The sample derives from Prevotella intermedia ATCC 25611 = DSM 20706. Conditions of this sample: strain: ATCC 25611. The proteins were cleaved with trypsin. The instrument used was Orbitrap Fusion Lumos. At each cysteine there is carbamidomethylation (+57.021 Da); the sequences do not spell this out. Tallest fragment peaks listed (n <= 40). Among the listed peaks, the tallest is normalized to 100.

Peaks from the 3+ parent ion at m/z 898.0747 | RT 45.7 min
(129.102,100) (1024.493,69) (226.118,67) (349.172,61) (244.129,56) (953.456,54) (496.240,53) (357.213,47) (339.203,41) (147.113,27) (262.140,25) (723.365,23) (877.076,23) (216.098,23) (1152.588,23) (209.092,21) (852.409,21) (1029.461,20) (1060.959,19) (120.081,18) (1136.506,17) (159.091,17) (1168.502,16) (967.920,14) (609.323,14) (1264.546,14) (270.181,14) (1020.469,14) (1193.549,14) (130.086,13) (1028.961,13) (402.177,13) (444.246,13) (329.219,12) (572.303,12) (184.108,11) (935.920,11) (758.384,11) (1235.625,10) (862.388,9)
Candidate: DKLSQWFDEDEM(ox)KATENLFSDK 99%
PTMs: oxidation on M12
Formula: C117H174N28O43S
Monoisotopic mass: 2691.2010 Da
Error: +0.5 ppm
Matched intensity: 91%
Cleavages seen: 17 of 21
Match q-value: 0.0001
Precursor neutral mass: 2691.202 Da
Order taken from the database: D1-K2, F7-D8, E9-D10, E11-M12
Annotation:
120.081: F immonium
129.102: y(1)-18
130.086: y(1)-17
147.113: y(1)
159.091: W immonium
216.098: internal SQ
226.118: b(2)-18
244.129: b(2)
262.140: y(2)
329.219: a(3)
339.203: b(3)-18
349.172: y(3)
357.213: b(3)
402.177: internal SQW
444.246: b(4)
496.240: y(4)
572.303: b(5)
609.323: y(5)
723.365: y(6)
758.384: b(6)
852.409: y(7)
935.920: y(16)-64(2+)
953.456: y(8)
967.920: y(16)(2+)
1020.469: b(8)
1024.493: y(9)
1028.961: y(17)-64(2+)
1029.461: y(17)-64(2+) iso1
1060.959: y(17)(2+)
1136.506: y(19)-64(2+)
1152.588: y(10)
1168.502: y(19)(2+)
1235.625: y(11)-64
1264.546: b(10)